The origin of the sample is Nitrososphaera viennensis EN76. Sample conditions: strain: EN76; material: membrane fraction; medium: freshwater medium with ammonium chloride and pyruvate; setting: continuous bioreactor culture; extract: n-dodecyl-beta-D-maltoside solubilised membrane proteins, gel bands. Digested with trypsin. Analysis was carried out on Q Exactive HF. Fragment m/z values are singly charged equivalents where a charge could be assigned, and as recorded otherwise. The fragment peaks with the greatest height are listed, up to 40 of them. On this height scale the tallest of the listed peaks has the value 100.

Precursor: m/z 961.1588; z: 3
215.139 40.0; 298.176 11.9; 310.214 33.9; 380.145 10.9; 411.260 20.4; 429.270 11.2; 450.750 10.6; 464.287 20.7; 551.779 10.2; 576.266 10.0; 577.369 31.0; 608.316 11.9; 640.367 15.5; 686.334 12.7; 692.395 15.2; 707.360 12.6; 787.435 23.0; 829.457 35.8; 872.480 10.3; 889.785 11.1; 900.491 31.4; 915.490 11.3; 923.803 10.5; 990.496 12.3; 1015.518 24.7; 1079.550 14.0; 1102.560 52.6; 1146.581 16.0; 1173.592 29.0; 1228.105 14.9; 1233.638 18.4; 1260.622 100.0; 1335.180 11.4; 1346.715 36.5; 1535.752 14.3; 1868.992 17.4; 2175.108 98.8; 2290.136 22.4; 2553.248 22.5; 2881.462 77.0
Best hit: LTLTYDPVKDSLFQSASDAHDIGFLK, probability 99%
Monoisotopic mass: 2880.4545 Da | Explained intensity: 83% | Protein match: ABC uptake transporter, substrate-binding protein (NVIE_024150, A0A060HND3) | Species: Nitrososphaera viennensis | Neutral mass: 2880.455 Da | Order taken from the database: L1-T2, L3-T4, P7-S11, F13-Q14, G23-K26
Peak labels: 215.139 = b2; 310.214 = b3-H2O; 380.145 = internal-TYD; 411.260 = b4-H2O; 429.270 = b4; 450.750 = y8^2; 464.287 = y4; 551.779 = y10^2; 577.369 = y5; 608.316 = b11-H2O^2; 640.367 = internal-PVKDSL; 686.334 = y13-NH3^2; 692.395 = y6; 707.360 = b6; 829.457 = y7; 889.785 = y24^3; 900.491 = y8; 1015.518 = y9; 1079.550 = y20-NH3^2; 1102.560 = y10; 1173.592 = y11; 1233.638 = b11; 1260.622 = y12; 1346.715 = b12; 1535.752 = y14; 2175.108 = y20; 2290.136 = y21; 2881.462 = precursor